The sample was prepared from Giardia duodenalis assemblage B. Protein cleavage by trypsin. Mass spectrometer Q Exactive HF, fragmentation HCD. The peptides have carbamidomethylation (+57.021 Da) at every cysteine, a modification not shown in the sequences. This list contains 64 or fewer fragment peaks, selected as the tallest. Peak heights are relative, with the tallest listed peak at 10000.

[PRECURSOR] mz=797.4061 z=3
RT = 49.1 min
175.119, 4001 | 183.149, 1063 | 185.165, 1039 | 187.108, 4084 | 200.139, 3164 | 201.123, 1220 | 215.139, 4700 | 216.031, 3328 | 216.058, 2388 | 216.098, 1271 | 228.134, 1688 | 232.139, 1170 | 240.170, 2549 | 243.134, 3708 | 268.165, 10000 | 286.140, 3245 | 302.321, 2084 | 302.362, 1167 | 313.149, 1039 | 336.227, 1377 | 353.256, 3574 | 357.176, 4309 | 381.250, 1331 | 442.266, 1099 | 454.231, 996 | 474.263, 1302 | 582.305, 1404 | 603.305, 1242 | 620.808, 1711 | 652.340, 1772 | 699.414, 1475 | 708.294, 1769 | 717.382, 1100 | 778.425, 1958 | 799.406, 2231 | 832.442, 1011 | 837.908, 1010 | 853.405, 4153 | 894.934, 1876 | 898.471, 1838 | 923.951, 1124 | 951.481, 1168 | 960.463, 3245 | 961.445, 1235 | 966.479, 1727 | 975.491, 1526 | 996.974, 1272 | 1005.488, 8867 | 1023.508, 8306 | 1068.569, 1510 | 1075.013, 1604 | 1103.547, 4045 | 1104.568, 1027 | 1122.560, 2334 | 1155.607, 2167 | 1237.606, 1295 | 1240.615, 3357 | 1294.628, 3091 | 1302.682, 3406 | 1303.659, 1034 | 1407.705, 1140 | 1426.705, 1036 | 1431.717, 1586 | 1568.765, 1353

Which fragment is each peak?
268.165 [b_3]; 1005.488 [y_17++]; 175.119 [y_1]; 353.256 [a_4]; 1302.682 [y_11]; 240.170 [a_3]; 799.406 [y_6]; 1155.607 [y_10]; 898.471 [y_7]; 652.340 [y_5]; 708.294 [int. PSQEHE]; 1431.717 [y_12]; 1068.569 [y_9]; 1568.765 [y_13]; 381.250 [b_4]; 996.974 [y_17-NH3++]; 313.149 [int. PSQ]

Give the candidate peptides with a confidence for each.
GPLLPSQEHEFSGLVFNTYVR (very strong, 99%)
Likely co-fragmented peptide: SVLGDVGITEVFSDR (2+), giving 187.108 [b_2]; 853.405 [y_7]; 966.479 [y_8]; 1023.508 [y_9]; 1237.606 [y_11]; 1294.628 [y_12]; 1407.705 [y_13]